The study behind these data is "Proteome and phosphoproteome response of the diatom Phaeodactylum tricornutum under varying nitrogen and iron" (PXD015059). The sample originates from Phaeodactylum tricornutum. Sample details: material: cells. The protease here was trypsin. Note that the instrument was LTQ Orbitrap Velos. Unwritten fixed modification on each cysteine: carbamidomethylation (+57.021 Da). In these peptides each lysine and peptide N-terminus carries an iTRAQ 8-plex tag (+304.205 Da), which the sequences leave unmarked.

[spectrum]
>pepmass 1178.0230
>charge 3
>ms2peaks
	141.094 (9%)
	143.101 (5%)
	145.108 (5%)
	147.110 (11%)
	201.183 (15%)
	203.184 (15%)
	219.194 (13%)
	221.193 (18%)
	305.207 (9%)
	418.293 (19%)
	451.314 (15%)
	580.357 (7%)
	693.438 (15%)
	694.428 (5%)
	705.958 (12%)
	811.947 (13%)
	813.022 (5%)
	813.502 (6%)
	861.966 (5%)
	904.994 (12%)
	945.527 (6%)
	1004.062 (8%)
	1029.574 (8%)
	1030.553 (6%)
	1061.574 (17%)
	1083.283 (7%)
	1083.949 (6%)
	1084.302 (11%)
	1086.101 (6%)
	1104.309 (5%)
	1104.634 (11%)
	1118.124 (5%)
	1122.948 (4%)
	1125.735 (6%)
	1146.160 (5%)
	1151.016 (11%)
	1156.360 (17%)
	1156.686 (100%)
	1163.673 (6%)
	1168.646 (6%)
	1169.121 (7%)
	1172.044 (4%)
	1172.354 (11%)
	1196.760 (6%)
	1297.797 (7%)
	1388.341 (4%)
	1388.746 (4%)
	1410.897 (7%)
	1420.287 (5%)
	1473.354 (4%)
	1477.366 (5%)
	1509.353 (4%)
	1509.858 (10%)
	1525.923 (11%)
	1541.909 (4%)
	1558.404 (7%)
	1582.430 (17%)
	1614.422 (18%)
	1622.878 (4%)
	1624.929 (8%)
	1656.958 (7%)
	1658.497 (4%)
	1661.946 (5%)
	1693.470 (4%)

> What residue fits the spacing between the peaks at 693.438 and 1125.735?
Taking the difference yields 432.297, in agreement with lysine (K) with an iTRAQ 8-plex tag, residue mass 432.300.

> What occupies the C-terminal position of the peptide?
K = lysine.

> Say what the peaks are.
- 451.314: y1
- 580.357: y2
- 693.438: y3
- 1125.735: y4
- 1196.760: y5
- 1297.797: y6
- 1410.897: y7
- 705.958: y7++
- 1525.923: y8
- 418.293: b1
- 1622.878: b12
- 811.947: b12++
- 904.994: b14++
- 1004.062: b16++
- 1061.574: b17++
- 1118.124: b18++
- 1168.646: b19++
- 1420.287: b21++
- 945.527: b15-H2O++
- 1156.686: precursor-CH4SO+++
- 1172.354: precursor-NH3+++

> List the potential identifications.
ITGM(ox)AFRVPTIDVSVVDLTAKLEK
Posterior probability: 99%